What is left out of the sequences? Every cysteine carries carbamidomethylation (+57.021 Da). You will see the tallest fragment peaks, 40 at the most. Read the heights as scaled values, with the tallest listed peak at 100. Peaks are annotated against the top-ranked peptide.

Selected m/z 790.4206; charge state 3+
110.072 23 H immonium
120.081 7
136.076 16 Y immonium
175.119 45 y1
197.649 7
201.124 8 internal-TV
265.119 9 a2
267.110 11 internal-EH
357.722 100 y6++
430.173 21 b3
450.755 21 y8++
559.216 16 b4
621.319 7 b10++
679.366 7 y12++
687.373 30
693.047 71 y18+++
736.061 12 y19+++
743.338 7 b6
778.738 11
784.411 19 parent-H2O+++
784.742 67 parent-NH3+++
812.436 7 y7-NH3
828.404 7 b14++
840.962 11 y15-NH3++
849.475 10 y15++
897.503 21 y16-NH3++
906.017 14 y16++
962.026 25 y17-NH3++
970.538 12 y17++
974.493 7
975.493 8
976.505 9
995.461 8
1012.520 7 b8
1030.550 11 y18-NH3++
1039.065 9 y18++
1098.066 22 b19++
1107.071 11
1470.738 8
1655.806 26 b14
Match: YEHELALRQTVEADVNGLRR (high)
Chemical formula: C101H165N33O33 | Error: +6.4 ppm | Source protein: Keratin, type I cytoskeletal 16 (KRT16, P08779) | Protein's organism: Homo sapiens | Measured neutral mass: 2368.240 Da | Order taken from the database: L7-R8, Q9-T10, V11-E12, A13-D14, V15-R19

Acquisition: Species sampled: Homo sapiens. Sample details: material: stimulated saliva; extract: LysC and trypsin digest; method: nano-LC C18 reversed phase, Q Exactive HF, top12 DDA HCD. Proteolytic enzyme: trypsin. MS/MS fragmentation: HCD.